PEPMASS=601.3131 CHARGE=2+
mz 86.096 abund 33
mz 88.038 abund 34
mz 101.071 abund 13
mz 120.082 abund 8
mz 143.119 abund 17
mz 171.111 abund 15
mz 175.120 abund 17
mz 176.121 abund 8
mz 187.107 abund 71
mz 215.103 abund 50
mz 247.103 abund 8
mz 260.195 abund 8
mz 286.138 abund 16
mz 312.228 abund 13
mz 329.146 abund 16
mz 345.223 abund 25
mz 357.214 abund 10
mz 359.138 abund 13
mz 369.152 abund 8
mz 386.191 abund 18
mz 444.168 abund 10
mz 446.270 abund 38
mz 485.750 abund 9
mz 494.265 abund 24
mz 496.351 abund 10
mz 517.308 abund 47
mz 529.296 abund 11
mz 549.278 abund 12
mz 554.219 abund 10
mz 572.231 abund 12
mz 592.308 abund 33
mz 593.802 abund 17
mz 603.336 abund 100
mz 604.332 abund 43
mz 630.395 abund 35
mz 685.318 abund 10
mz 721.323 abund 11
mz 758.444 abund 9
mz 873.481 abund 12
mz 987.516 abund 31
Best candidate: DVNDQLATGLR
Confidence in the match: 0.99
PTMs: none
Monoisotopic mass: 1200.6099 Da
Precursor mass error: +1.5 ppm
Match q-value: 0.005
Peak identities: immonium L/I 86.096 | a1 88.038 | immonium Q 101.071 | y1 175.120 | a2 187.107 | b2 215.103 | b3 329.146 | y3 345.223 | b4 444.168 | y4 446.270 | y9-NH3²⁺ 485.750 | y9²⁺ 494.265 | y5 517.308 | b5-H2O 554.219 | b5 572.231 | precursor-H2O²⁺ 592.308 | y6 630.395 | b6 685.318 | y7 758.444 | y8 873.481 | y9 987.516

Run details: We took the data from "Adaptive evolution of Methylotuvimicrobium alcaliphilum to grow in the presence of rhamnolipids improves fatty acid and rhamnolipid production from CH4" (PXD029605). This sample is of Methylotuvimicrobium alcaliphilum 20Z origin. Recorded for this sample: material: cells; medium: Pi medium with methane. Digestion of the proteins employed trypsin. The measurements were made on 6550 iFunnel Q-TOF LC/MS.